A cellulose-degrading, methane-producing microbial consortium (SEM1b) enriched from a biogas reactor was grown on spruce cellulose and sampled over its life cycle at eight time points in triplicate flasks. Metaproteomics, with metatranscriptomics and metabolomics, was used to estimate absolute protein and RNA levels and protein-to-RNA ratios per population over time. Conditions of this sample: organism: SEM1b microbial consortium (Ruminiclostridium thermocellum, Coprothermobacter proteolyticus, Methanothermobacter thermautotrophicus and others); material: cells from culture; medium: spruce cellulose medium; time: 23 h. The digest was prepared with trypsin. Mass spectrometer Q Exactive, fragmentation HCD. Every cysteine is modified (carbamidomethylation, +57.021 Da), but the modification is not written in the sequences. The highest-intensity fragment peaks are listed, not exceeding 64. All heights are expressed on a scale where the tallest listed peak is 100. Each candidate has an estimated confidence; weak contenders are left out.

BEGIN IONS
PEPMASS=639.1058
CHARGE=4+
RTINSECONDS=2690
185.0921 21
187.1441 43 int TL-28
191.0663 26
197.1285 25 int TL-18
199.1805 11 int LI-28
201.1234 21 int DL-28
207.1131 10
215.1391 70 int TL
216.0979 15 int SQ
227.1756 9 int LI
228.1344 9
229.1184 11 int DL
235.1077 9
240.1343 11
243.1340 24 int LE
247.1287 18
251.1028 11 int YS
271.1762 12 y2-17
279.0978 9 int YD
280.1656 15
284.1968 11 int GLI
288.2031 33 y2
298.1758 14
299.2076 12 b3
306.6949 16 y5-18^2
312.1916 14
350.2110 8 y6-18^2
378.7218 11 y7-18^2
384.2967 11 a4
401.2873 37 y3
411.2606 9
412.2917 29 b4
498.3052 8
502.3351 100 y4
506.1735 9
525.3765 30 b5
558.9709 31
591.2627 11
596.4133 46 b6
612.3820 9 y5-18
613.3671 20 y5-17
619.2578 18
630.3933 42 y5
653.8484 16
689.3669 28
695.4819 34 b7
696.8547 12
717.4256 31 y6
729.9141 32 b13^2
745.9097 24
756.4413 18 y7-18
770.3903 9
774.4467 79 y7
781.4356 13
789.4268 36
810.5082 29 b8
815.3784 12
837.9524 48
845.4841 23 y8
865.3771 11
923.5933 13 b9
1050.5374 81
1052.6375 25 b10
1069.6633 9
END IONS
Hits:
1. KGLILAVDLEKYDYSAGSQTLIR - firm
Mass error: +3.6 ppm; Intensity explained: 64%; Cleavages seen: 16 of 22; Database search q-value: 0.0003; Taxon: Acetivibrio thermocellus; Precursor neutral mass: 2552.394 Da; Order not fixed by the main ion series: K1-L3, K11-D13, Y14-S15, I22-R23